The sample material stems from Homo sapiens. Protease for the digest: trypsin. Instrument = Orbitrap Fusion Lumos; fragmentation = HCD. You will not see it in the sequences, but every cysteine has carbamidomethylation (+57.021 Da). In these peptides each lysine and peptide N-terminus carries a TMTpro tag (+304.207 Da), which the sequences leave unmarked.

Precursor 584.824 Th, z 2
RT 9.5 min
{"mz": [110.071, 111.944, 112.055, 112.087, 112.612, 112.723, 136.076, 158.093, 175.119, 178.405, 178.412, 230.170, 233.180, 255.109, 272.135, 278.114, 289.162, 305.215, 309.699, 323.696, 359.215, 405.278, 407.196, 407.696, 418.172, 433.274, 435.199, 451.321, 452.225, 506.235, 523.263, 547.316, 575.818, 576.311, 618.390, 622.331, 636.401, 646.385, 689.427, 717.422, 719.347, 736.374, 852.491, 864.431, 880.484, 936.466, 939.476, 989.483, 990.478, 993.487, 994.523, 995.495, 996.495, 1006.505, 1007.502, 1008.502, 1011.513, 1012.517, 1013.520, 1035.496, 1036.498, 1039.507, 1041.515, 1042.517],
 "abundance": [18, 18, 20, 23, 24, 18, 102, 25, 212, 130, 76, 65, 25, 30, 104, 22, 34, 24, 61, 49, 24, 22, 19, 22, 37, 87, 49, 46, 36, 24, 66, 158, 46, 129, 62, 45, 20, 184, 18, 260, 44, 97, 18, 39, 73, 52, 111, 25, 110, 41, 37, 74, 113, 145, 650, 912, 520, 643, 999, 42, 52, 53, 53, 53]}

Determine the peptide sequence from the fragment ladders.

Precursor: m/z 584.824; charge: 2+; neutral mass: 1167.633 Da.

y ladder (C-terminus first), start = water + proton (19.018):
y1 175.119: +156.101 = R
y2 289.162: +114.043 = N
y3 452.225: +163.063 = Y
y4 523.263: +71.038 = A
y5 622.331: +99.068 = V
y6 736.374: +114.043 = N
Going from the last y ion to the whole peptide (MH+): 432.27 = Q with the terminal +304.21

Beginning at a proton (1.007), read the b ions from the N-terminus:
b1 433.274: +432.267 = Q with the terminal +304.21
b2 547.316: +114.042 = N
b3 646.385: +99.069 = V
b4 717.422: +71.037 = A
b5 880.484: +163.062 = Y
b6 994.523: +114.039 = N
Gap from the last b ion to MH+ - H2O: 156.11 = R

With a calculated mass of 1167.632 Da, QNVAYNR is the matched peptide.

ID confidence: 99%
Peak annotations: 112.087 immonium R-NH3, 136.076 immonium Y, 158.093 y(1)-NH3, 175.119 y(1), 272.135 y(2)-NH3, 289.162 y(2), 305.215 cleaved tag, 405.278 a(1), 433.274 b(1), 435.199 y(3)-NH3, 452.225 y(3), 506.235 y(4)-NH3, 523.263 y(4), 547.316 b(2), 575.818 precursor-H2O(2+), 576.311 precursor-NH3(2+), 618.390 a(3), 622.331 y(5), 646.385 b(3), 689.427 a(4), 717.422 b(4), 719.347 y(6)-NH3, 736.374 y(6), 852.491 a(5), 880.484 b(5), 994.523 b(6)